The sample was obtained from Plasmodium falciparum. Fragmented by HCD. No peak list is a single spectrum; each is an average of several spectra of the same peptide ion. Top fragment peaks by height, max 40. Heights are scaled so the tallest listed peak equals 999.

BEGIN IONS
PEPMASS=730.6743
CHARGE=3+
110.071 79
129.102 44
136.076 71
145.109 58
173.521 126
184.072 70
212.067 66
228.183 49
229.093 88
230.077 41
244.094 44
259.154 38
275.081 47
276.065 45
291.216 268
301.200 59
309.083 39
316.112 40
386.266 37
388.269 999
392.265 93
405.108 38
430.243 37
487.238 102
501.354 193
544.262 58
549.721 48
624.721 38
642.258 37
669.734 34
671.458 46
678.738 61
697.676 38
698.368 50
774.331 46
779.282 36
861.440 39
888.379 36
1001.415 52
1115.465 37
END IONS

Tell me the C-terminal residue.
Lysine (K).

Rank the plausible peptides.
[iTRAQ4plex]-NNNGDNNNNC[Carbamidomethyl]DEAVIPK[iTRAQ4plex], 99%

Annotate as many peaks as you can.
145.109: whole tag, 229.093: int NN, 230.077: int DN, 259.154: b1+, 275.081: int NC[Carbamidomethyl], 276.065: int C[Carbamidomethyl]D, 291.216: y1+, 316.112: int DEA, 388.269: y2+, 405.108: int C[Carbamidomethyl]DE, 487.238: b3+, 501.354: y3+, 544.262: b4+, 642.258: b5-NH3+, 671.458: y5+, 1001.415: b8+, 1115.465: b9+